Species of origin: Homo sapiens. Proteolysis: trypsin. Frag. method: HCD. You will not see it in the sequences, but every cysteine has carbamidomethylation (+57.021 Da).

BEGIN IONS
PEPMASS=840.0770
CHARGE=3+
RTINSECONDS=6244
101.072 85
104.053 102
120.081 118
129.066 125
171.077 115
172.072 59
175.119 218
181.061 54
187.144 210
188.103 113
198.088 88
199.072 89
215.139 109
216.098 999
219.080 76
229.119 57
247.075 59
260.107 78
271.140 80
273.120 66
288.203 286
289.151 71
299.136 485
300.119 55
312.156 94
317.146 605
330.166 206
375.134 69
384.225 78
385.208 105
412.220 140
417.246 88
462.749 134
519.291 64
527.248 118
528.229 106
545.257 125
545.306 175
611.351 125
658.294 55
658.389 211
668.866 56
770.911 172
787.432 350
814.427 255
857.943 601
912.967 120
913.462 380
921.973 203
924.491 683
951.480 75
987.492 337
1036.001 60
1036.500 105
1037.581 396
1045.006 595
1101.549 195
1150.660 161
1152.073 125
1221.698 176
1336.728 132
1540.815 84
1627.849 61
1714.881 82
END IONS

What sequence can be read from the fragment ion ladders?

Neutral mass 2517.209 Da (precursor m/z 840.0770, 3+).

y-ion series, C-terminus onward, starting at 19.018 (water plus a proton):
y1 175.119: +156.101 = R
y2 288.203: +113.084 = L/I
y3 417.246: +129.043 = E
y4 545.306: +128.060 = Q
y5 658.389: +113.083 = L/I
y6 787.432: +129.043 = E
y7 924.491: +137.059 = H
y8 1037.581: +113.090 = L/I
y9 1150.660: +113.079 = L/I
y10 1221.698: +71.038 = A
y11 1336.728: +115.030 = D
y13 1540.815: +204.087 = a gap that may be F + G (this step gives no order)
y14 1627.849: +87.034 = S
y15 1714.881: +87.032 = S
The whole peptide (MH+) lies 803.34 above the last y ion, matching an open gap

Reading from the N-terminal end, the b series starts at a proton (1.007):
b2 216.098: +215.091 = a gap that may be N + T, or Q + S (this step gives no order)
b3 317.146: +101.048 = T
b5 545.257: +228.111 = a gap that may be D + L/I, or E + V, or M + P (this step gives no order)

The complement of y 1714.881 lies 259.09 from b 545.257: a gap that may be C(+57.02) + V, or M + Q (this step gives no order)

What the steps support is {215.091}T{228.111}{259.09}SS{204.087}DALLHELQELR; they leave the rest open. Any L could be I.

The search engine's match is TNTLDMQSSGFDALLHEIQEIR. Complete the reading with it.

215.091 Da is TN, whose residues add up to 215.091.
228.111 Da is LD, whose residues add up to 228.111.
259.09 Da is MQ, whose residues add up to 259.099.
204.087 Da is GF, whose residues add up to 204.090.
The peptide's calculated mass is 2517.217 Da.

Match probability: 0.99
Annotation: 216.098 -> b2 | 924.491 -> y7 | 317.146 -> b3 | 857.943 -> y15++ | 1045.006 -> y18++ | 299.136 -> b3-H2O | 1037.581 -> y8 | 913.462 -> y16-NH3++ | 787.432 -> y6 | 987.492 -> y17++ | 288.203 -> y2 | 814.427 -> y14++ | 175.119 -> y1 | 658.389 -> y5 | 187.144 -> internal-TL-CO | 330.166 -> internal-TLD | 921.973 -> y16++ | 1101.549 -> y19++ | 1221.698 -> y10 | 545.306 -> y4 | 770.911 -> y13++ | 1150.660 -> y9 | 412.220 -> b4-H2O | 462.749 -> y7++ | 1336.728 -> y11 | 1152.073 -> y20++ | 545.257 -> b5 | 611.351 -> y10++ | 912.967 -> y16-H2O++ | 527.248 -> b5-H2O | 120.081 -> imm(F) | 188.103 -> a2 | 215.139 -> internal-TL | 528.229 -> b5-NH3 | 1036.500 -> y18-NH3++ | 104.053 -> imm(M) | 312.156 -> internal-TLD-H2O | 199.072 -> b2-NH3 | 417.246 -> y3 | 198.088 -> b2-H2O | 101.072 -> imm(Q) | 1540.815 -> y13 | 1714.881 -> y15 | 260.107 -> internal-MQ | 219.080 -> internal-DM-CO | 289.151 -> a3 | 375.134 -> internal-DMQ | 519.291 -> y8++ | 1627.849 -> y14 | 1036.001 -> y18-H2O++ | 247.075 -> internal-DM | 229.119 -> internal-LD | 668.866 -> y11++ | 300.119 -> b3-NH3 | 658.294 -> b6-H2O